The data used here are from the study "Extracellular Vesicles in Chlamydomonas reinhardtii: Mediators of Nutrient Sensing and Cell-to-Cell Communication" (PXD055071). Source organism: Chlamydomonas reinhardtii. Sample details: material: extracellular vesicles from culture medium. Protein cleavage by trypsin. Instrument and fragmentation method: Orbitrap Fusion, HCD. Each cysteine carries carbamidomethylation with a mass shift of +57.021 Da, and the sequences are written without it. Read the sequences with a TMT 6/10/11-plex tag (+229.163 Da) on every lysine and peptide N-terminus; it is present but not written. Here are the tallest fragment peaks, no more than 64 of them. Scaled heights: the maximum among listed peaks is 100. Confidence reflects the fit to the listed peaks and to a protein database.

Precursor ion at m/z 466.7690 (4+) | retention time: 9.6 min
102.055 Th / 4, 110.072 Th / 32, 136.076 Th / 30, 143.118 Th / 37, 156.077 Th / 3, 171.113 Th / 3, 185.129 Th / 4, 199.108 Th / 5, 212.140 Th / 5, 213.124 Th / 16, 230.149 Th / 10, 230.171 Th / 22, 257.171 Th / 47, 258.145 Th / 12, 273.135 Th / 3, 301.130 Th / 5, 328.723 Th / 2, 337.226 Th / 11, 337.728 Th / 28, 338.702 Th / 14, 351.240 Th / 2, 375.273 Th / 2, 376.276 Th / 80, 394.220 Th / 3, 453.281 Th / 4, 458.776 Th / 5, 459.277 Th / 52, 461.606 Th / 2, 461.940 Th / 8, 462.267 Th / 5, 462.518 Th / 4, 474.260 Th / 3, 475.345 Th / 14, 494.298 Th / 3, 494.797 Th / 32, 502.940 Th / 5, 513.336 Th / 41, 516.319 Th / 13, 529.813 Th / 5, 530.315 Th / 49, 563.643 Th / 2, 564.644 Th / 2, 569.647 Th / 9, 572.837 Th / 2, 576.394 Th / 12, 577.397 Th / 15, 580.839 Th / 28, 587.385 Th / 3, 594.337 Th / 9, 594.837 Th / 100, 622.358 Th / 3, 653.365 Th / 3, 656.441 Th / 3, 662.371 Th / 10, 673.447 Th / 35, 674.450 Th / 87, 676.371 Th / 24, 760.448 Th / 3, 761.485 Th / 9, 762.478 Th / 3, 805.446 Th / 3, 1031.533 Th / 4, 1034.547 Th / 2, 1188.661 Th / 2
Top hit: NKTDAAEYHK (secure)
Modified residues: only the fixed ones
Formula: C74[13C]12H137N18[15N]3O24
Mass error: +0.5 ppm
Matched intensity: 56%
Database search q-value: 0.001
From protein: 40S ribosomal protein S6 (CHLRE_09g400650v5, A8J1G8)
Residues: 206-215
Neutral mass: 1863.047 Da
Stretches of unproven order: N1-K2, T3-D4
Peaks accounted for: y1 = 376.276; y2 = 513.336; y2²⁺ = 257.171; y3²⁺ = 338.702; y4 = 805.446; y6²⁺ = 474.260; b2²⁺ = 351.240; b4²⁺ = 459.277; b5²⁺ = 494.797; b6²⁺ = 530.315; b7 = 1188.661; b7²⁺ = 594.837; b8²⁺ = 676.371; y4-H2O²⁺ = 394.220; prec-H2O⁴⁺ = 462.267; prec-NH3⁴⁺ = 462.518; YH-CO internal = 273.135; YH internal = 301.130; imm(E) = 102.055; imm(H) = 110.072; imm(Y) = 136.076; whole tag = 230.171